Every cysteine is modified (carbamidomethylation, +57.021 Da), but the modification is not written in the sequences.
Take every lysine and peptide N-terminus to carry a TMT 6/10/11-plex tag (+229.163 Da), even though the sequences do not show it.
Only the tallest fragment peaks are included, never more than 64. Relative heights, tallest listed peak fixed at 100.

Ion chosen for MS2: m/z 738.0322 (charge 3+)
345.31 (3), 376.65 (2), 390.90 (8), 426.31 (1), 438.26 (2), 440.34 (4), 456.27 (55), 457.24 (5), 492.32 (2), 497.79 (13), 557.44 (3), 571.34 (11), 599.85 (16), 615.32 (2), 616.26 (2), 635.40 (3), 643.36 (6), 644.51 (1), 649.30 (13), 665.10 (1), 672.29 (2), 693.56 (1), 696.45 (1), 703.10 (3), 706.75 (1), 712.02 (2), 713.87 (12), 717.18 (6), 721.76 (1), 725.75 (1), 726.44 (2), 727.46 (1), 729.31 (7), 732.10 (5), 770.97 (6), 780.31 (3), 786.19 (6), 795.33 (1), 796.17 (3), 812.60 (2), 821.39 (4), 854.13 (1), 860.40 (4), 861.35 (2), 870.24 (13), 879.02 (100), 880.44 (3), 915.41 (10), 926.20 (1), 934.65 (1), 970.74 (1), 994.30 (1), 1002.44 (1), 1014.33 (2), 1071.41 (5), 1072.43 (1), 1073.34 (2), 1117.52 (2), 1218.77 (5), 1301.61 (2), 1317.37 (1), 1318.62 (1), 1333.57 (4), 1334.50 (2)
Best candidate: DQGLHVDFGVENTDPSPR
Confidence in the match: 0.99
PTMs: only the fixed ones
Chemical formula: C92[13C]4H147N26[15N]O33
Error: -0.5 ppm
Bonds covered: 12 of 17
Fragment annotation: b1 (345.31); b5^2 (390.90); b6^2 (440.34); y4 (456.27); y4 iso1 (457.24); b7^2 (497.79); y5 (571.34); b9^2 (599.85); b4 (643.36); b4 iso1 (644.51); b10^2 (649.30); b11^2 (713.87); prec-H2O^3 (732.10); b12^2 (770.97); b5 (780.31); y7 (786.19); b13^2 (821.39); y16^2 or b14-H2O^2 (870.24); b14^2 (879.02); y8 (915.41); y9 (1014.33); y10 (1071.41); y10 iso1 (1072.43); y12 (1333.57); y12 iso1 (1334.50)

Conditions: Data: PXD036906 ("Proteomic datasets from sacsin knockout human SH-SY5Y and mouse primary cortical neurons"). The sample material stems from Mus musculus. The digesting enzyme was trypsin. The peptide ions were fragmented by CID. Expect fragment mass errors of up to 0.5 m/z.